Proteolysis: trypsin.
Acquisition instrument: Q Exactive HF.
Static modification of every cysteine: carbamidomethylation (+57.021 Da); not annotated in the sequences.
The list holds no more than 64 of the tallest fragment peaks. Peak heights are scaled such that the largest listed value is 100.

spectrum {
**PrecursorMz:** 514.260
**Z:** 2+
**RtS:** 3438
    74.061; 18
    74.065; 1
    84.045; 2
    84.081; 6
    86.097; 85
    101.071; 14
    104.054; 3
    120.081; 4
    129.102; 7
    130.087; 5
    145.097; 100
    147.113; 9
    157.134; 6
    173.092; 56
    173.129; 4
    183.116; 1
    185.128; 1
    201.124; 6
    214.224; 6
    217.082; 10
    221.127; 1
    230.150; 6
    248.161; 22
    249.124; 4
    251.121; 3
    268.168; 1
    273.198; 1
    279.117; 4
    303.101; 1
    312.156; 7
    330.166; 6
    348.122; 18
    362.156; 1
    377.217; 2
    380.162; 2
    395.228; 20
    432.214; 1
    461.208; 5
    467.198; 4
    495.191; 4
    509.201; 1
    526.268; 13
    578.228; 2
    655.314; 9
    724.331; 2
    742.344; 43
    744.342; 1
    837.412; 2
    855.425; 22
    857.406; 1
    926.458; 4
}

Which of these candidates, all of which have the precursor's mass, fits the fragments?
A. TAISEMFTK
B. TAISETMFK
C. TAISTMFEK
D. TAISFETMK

Answer: A

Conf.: near certain
Fragment assignments: 145.097 (a2) | 86.097 (imm(L/I)) | 173.092 (b2) | 742.344 (y6) | 248.161 (y2) | 855.425 (y7) | 395.228 (y3) | 348.122 (int(SEM)) | 74.061 (a1) | 526.268 (y4) | 217.082 (int(SE)) | 655.314 (y5) | 147.113 (y1) | 312.156 (int(ISE-H2O)) | 129.102 (y1-H2O) | 330.166 (int(ISE)) | 230.150 (y2-H2O) | 157.134 (int(AI-CO)) | 201.124 (int(IS)) | 84.081 (imm(K-NH3)) | 461.208 (int(ISEM)) | 130.087 (y1-NH3) | 926.458 (y8) | 495.191 (int(SEMF)) | 120.081 (imm(F)) | 279.117 (int(MF)) | 173.129 (int(IS-CO)) | 249.124 (int(FT)) | 251.121 (int(MF-CO)) | 104.054 (imm(M)) | 380.162 (int(MFT)) | 377.217 (y3-H2O) | 84.045 (imm(E-H2O)) | 724.331 (y6-H2O) | 837.412 (y7-H2O) | 221.127 (int(FT-CO)) | 362.156 (int(MFT-H2O)) | 185.128 (int(AI)) | 268.168 (b3-H2O)